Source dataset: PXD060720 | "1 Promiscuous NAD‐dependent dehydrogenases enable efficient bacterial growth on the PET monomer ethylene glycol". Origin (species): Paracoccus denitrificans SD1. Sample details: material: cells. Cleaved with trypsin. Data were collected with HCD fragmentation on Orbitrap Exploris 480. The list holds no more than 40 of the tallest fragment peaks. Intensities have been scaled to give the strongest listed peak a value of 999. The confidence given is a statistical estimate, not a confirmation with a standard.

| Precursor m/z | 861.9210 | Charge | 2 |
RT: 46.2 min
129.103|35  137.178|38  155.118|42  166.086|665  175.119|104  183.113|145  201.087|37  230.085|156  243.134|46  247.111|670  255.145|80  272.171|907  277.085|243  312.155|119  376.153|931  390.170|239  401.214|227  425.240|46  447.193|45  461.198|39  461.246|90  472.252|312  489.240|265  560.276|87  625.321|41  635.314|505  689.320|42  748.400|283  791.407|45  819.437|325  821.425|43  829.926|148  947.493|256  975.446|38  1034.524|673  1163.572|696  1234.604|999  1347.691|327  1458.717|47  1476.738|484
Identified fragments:
  175.119 y1
  183.113 b2-64
  201.087 internal AE
  243.134 internal EL
  247.111 b2
  255.145 y2-17
  272.171 y2
  277.085 internal M(+15.99)E
  312.155 b3-64
  376.153 b3
  390.170 internal M(+15.99)EL
  401.214 y3
  425.240 b4-64
  461.246 a4
  472.252 y4
  489.240 b4
  560.276 b5
  625.321 b6-64
  635.314 y5
  689.320 b6
  748.400 y6
  819.437 y7
  829.926 p-64(2+)
  947.493 y8
  975.446 b9
  1034.524 y9
  1163.572 y10
  1234.604 y11
  1347.691 y12
  1458.717 y13-18
  1476.738 y13
Top candidate: VM(+15.99)ELAESQALYAEPR - 0.99
Precursor mass error: -1.2 ppm
Intensity explained: 89%
Cleavages seen: 13 of 14
Observed mass: 1721.827 Da